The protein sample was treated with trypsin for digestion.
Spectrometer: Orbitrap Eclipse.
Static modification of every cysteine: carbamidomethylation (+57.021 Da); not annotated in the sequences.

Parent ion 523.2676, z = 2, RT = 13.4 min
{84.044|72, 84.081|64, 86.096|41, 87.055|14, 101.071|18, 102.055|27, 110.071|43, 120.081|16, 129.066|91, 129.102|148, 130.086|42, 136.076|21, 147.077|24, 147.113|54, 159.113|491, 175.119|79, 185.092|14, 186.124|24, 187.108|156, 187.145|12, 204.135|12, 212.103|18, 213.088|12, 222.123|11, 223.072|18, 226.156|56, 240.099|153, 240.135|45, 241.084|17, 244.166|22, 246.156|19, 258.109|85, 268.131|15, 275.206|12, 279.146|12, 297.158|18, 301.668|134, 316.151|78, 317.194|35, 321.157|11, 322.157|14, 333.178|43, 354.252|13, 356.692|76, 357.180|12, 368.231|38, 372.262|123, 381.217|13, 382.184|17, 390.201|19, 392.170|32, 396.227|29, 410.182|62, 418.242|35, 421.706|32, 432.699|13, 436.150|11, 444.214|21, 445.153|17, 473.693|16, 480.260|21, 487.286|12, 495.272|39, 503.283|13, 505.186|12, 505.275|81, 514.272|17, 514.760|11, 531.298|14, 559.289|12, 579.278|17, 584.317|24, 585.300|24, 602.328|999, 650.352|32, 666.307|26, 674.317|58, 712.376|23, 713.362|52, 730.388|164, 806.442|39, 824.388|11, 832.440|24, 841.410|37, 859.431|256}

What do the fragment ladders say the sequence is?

For precursor m/z 523.2676 and charge 2+: neutral mass 1044.521 Da.

y ions read from the C-terminal end; the starting point is water plus a proton (19.018):
y1 175.119: +156.101 = R
y2 246.156: +71.037 = A
y3 317.194: +71.038 = A
y4 418.242: +101.048 = T
y5 505.275: +87.033 = S
y6 602.328: +97.053 = P
y7 730.388: +128.060 = Q
y8 859.431: +129.043 = E
The gap from the last y ion to the whole peptide (MH+) is 186.10, which corresponds to a gap, perhaps W, or S + V

We read the b series from the N-terminus, starting from a proton (1.007):
b2 187.108: +186.101 = a gap, perhaps S + V
b3 316.151: +129.043 = E
b4 444.214: +128.063 = Q

These steps get as far as [186.101]EQPSTAAR, leaving the gaps open.

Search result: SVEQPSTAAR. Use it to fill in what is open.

186.101: SV, 186.100 by calculation
Peptide mass: 1044.520 Da (calculated).

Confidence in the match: 99%
Ions assigned:
84.044 E-18 immonium
101.071 Q immonium
102.055 E immonium
159.113 a2
175.119 y1
185.092 internal-PS
187.108 b2
240.099 internal-EQ-18
246.156 y2
258.109 internal-EQ
301.668 y6^2
316.151 b3
317.194 y3
356.692 y7-18^2
357.180 y7-17^2
418.242 y4
421.706 y8-17^2
444.214 b4
505.275 y5
514.760 prec-17^2
584.317 y6-18
585.300 y6-17
602.328 y6
712.376 y7-18
713.362 y7-17
730.388 y7
859.431 y8